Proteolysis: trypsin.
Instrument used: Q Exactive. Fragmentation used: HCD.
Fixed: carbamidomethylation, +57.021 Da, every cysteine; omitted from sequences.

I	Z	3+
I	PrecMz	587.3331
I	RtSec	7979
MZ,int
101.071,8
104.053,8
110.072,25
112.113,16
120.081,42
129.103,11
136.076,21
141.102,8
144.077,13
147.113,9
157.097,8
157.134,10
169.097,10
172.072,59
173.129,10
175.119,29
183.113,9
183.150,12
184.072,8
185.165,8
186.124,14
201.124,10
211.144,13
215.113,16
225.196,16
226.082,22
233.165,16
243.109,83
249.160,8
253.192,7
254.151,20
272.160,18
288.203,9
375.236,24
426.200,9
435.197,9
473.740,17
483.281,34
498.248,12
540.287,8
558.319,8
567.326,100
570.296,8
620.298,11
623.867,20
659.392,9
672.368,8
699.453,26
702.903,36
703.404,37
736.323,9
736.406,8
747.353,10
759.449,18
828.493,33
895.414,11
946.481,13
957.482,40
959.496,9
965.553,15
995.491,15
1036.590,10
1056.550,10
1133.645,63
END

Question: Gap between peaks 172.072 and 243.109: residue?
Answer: gap=71.037; residue=alanine (A); residue mass=71.037

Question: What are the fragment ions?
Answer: 175.119 is y1; 288.203 is y2; 699.453 is y7; 828.493 is y8; 965.553 is y9; 483.281 is y9++; 1036.590 is y10; 1133.645 is y11; 567.326 is y11++; 623.867 is y12++; 659.392 is y13++; 702.903 is y14++; 759.449 is y15++; 172.072 is b2; 243.109 is b3; 558.319 is y11-H2O++; 226.082 is b3-NH3; 426.200 is b5-NH3; 144.077 is a2; 215.113 is a3; 141.102 is int(PA-CO); 169.097 is int(PA); 173.129 is int(LS-CO); 183.113 is int(LS-H2O); 183.150 is int(LP-CO); 201.124 is int(LS); 211.144 is int(LP); 254.151 is int(ALS-H2O); 272.160 is int(ALS); 435.197 is int(PAHE); 110.072 is immonium H; 703.404 is y14++ isotope

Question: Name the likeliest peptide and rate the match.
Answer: NGALSALPAHELGAAVIR, 0.99

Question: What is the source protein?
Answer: Acetyl-CoA acetyltransferase 2 (ACAT2, A0A8V0XH76, Gallus gallus), residues 85 to 102 (not unique: other genes encoding it, 1).